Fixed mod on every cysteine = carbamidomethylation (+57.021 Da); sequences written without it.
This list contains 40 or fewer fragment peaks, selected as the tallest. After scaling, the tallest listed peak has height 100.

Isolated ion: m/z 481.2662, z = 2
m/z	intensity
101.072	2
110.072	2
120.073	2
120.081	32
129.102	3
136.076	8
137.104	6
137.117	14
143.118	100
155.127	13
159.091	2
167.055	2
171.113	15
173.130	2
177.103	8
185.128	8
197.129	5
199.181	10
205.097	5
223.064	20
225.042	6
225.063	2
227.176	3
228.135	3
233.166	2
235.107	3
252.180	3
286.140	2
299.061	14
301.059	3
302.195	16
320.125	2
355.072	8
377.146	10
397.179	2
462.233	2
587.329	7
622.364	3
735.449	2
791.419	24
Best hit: GIGFGDIFK[+8.0142], 99%
PTMs: a heavy SILAC label on K9
Calculated monoisotopic mass: 960.5160 Da
Explained intensity: 66%
Bonds covered: 5 of 8
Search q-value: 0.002
Peak labels: y1 +K[+8.0142] = 155.127, y2 +F = 302.195, y5 +GDI = 587.329, y7 +GF = 791.419, b2 +GI = 171.113, b3 +G = 228.135, y1-H2O = 137.117, a2 = 143.118, internal GF-CO = 177.103, internal GF = 205.097, internal GDI = 286.140, internal FGD = 320.125, internal GFGD = 377.146, Imm-F = 120.081

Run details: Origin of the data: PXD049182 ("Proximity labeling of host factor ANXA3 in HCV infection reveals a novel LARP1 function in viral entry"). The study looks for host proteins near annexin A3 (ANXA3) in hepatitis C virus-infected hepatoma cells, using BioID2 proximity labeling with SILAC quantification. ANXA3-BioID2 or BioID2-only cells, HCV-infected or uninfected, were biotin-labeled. The sample: organism: Homo sapiens; hepatitis C virus; strain: Huh7.5; material: cell lysate streptavidin pull-down; extract: biotinylated proteins, streptavidin enrichment, in-gel trypsin digest. Digest: trypsin. Acquisition: HCD on Q Exactive.